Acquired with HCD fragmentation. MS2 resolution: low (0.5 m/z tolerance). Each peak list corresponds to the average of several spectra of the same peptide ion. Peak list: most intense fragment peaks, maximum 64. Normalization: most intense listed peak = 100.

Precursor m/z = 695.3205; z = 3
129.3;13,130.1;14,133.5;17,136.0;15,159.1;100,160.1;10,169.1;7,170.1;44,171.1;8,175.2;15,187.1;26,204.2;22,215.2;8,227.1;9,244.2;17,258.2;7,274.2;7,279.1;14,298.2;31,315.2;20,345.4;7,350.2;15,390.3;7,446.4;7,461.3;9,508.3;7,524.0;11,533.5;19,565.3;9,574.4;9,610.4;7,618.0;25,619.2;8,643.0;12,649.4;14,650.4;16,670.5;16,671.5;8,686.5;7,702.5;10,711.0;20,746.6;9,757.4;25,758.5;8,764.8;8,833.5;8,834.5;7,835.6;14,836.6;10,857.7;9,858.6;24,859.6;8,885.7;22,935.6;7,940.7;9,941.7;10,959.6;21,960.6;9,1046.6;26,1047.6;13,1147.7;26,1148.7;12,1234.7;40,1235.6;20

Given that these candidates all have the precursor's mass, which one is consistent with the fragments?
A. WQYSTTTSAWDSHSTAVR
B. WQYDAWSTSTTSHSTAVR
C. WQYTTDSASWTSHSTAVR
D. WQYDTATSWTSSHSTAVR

Chosen: B (WQYDAWSTSTTSHSTAVR). Counting the matched b and y ions gives 10 for A, 19 for B, 11 for C and 10 for D.

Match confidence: 99%
Matched peaks: 136.0 is Imm-Y, 159.1 is Imm-W, 175.2 is y1, 274.2 is y2, 298.2 is b2-NH3, 315.2 is b2, 345.4 is y3, 446.4 is y4, 461.3 is b3-NH3, 524.0 is y10++, 533.5 is y5, 565.3 is a4 or y11-H2O++, 574.4 is y11++, 618.0 is y12++, 670.5 is y6, 671.5 is y6 M+1, 711.0 is y13++, 746.6 is y14++, 757.4 is y7, 758.5 is y7 M+1, 833.5 is b6-NH3, 858.6 is y8, 859.6 is y8 M+1, 885.7 is y16++, 940.7 is y17-H2O++, 959.6 is y9, 960.6 is y9 M+1, 1046.6 is y10, 1047.6 is y10 M+1, 1147.7 is y11, 1148.7 is y11 M+1, 1234.7 is y12, 1235.6 is y12 M+1